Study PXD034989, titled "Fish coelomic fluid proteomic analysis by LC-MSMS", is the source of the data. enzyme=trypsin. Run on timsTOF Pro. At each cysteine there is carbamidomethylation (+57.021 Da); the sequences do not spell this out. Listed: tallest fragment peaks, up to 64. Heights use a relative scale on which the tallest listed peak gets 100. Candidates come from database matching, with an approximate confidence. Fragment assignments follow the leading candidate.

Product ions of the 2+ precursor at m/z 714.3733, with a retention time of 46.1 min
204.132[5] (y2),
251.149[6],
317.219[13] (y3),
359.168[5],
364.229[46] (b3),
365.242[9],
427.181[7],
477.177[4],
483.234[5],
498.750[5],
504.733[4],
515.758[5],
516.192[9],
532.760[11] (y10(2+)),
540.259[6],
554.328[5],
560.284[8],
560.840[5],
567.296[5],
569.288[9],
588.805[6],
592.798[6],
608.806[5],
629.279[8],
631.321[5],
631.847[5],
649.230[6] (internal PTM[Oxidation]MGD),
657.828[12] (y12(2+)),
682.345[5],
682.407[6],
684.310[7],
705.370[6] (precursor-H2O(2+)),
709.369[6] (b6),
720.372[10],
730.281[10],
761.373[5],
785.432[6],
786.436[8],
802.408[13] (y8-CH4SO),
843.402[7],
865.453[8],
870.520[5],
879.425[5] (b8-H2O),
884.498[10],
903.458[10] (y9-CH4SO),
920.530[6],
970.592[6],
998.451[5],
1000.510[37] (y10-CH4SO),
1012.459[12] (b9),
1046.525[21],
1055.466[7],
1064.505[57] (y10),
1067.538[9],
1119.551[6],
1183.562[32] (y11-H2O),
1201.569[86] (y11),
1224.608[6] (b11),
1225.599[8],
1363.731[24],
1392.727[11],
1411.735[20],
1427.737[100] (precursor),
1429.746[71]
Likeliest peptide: LLHPTM[Oxidation]MGDVLGK
Certainty: 90%
Lower-ranked matches: LLHPTMM[Oxidation]GDVLGK [5%]
The fragments leave the site open.
Mods: oxidation on M6; Elemental formula: C62H106N16O18S2; Monoisotopic mass: 1426.7312 Da; Precursor error: +0.6 ppm; Matched intensity: 53%; Bond coverage: 7 of 12; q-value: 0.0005; Neutral mass: 1426.732 Da; Order not fixed by the main ion series: P4-M6, M7-D9, G12-K13